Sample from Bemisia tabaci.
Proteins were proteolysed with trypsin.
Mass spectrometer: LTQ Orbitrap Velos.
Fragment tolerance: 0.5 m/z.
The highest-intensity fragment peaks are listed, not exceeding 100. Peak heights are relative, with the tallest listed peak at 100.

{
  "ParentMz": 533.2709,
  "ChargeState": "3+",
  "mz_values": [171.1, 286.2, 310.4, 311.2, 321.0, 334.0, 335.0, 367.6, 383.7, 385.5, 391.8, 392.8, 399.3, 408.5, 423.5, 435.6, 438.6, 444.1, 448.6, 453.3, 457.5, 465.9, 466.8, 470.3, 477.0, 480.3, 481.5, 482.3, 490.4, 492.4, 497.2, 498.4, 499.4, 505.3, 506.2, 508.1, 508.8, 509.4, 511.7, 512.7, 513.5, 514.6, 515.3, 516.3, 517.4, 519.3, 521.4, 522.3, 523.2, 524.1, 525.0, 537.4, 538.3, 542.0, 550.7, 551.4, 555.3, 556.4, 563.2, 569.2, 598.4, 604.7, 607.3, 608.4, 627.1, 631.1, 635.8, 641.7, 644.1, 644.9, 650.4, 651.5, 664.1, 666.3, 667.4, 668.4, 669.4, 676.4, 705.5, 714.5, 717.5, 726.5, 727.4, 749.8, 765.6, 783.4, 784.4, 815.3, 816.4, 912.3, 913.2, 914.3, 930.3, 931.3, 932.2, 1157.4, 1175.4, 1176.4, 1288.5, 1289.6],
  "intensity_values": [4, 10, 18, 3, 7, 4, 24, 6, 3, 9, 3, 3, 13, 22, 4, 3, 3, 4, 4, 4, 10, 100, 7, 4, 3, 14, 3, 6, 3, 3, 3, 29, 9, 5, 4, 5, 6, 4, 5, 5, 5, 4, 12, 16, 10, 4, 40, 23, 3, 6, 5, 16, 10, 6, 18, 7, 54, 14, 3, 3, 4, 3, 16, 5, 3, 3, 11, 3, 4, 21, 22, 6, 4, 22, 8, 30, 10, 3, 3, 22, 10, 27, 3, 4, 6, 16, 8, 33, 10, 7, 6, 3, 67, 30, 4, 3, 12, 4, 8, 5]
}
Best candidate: VATLLGIDC[Methylthio]QDLYK
Estimated probability: 99%
Also possible: none
Explained intensity: 62%
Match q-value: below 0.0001
Precursor neutral mass: 1596.791 Da
Residues whose order the peaks leave open: T3-L4, D11-L12
Marked peaks: b2 171.1 | b7++ 335.0 | y7++ 465.9 | b5-H2O 480.3 | b5-H2O isotope 481.5 | b5 498.4 | b5 isotope 499.4 | b6-H2O 537.4 | y4 538.3 | y9++ 550.7 | b6 555.3 | b6 isotope 556.4 | y10++ 607.3 | b12-H2O++ 635.8 | b12++ 644.9 | b7-H2O 650.4 | b7-H2O isotope 651.5 | y5 666.3 | y5 isotope 667.4 | b7 668.4 | b7 isotope 669.4 | y12++ 714.5 | b13-H2O++ 717.5 | b13++ 726.5 | y13++ 749.8 | b8 783.4 | b8 isotope 784.4 | y6 815.3 | y6 isotope 816.4 | y7-H2O 912.3 | y7 930.3 | y7 isotope 931.3 | b12 1288.5 | b12 isotope 1289.6